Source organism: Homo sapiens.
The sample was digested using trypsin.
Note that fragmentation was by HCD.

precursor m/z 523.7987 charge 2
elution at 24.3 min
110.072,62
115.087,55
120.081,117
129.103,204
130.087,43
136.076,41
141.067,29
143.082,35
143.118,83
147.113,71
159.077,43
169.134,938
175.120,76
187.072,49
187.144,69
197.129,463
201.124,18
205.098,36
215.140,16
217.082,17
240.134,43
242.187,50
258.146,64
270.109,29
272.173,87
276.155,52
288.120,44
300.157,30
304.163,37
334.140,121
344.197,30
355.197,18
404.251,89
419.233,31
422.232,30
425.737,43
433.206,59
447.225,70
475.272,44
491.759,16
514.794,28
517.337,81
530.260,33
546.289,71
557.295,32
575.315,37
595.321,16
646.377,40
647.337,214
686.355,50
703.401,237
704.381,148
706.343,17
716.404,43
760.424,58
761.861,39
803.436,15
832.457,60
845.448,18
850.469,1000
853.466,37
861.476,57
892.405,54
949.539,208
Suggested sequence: PVFGELKEK - 99%
Theoretical neutral mass: 1045.5808 Da; Backbone bonds with an ion: 8 of 8; Species: Homo sapiens
Interpreted peaks:
110.072,62 [?]
115.087,55 [?]
120.081,117 [immonium F]
129.103,204 [y1-H2O+]
130.087,43 [y1-NH3+]
136.076,41 [?]
141.067,29 [?]
143.082,35 [?]
143.118,83 [?]
147.113,71 [y1+]
159.077,43 [int(GE-CO)]
169.134,938 [a2+]
175.120,76 [?]
187.072,49 [int(GE)]
187.144,69 [?]
197.129,463 [b2+]
201.124,18 [?]
205.098,36 [int(FG)]
215.140,16 [?]
217.082,17 [?]
240.134,43 [?]
242.187,50 [int(LK)]
258.146,64 [y2-H2O+]
270.109,29 [?]
272.173,87 [?]
276.155,52 [y2+]
288.120,44 [?]
300.157,30 [int(GEL)]
304.163,37 [?]
334.140,121 [int(FGE)]
344.197,30 [b3+]
355.197,18 [?]
404.251,89 [y3+]
419.233,31 [?]
422.232,30 [?]
425.737,43 [y7++]
433.206,59 [int(VFGE)]
447.225,70 [int(FGEL)]
475.272,44 [y8++]
491.759,16 [?]
514.794,28 [parent-H2O++]
517.337,81 [y4+]
530.260,33 [b5+]
546.289,71 [?]
557.295,32 [?]
575.315,37 [?]
595.321,16 [?]
646.377,40 [y5+]
647.337,214 [?]
686.355,50 [?]
703.401,237 [y6+]
704.381,148 [?]
706.343,17 [?]
716.404,43 [?]
760.424,58 [?]
761.861,39 [?]
803.436,15 [?]
832.457,60 [y7-H2O+]
845.448,18 [?]
850.469,1000 [y7+]
853.466,37 [?]
861.476,57 [?]
892.405,54 [?]
949.539,208 [y8+]